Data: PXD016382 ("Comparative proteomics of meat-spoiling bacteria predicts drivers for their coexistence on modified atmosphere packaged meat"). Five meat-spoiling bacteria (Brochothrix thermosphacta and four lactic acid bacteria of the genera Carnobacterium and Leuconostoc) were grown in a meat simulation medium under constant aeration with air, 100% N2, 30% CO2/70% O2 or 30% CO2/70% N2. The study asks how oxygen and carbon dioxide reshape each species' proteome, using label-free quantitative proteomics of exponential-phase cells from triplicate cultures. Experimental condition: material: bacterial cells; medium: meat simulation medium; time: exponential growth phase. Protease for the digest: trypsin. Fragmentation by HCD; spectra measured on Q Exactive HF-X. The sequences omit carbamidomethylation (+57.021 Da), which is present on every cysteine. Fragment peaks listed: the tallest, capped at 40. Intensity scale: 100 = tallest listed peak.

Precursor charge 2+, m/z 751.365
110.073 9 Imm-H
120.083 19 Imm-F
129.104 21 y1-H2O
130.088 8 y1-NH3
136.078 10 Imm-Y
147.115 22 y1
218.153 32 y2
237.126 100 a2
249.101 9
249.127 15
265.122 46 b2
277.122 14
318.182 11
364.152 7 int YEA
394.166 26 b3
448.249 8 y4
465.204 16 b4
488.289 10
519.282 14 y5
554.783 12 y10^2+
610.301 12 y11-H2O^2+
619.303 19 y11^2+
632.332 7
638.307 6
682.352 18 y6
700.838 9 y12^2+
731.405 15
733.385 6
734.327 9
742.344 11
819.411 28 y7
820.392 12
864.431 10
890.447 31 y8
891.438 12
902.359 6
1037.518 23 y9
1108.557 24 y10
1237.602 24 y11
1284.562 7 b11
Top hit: TYEAFAHYATEAK
Est. probability: 99%
Elemental formula: C69H96N16O22
Theoretical neutral mass: 1500.6885 Da
Bond coverage: 11 of 12
Precursor neutral mass: 1500.715 Da
Residues whose order the peaks leave open: T10-E11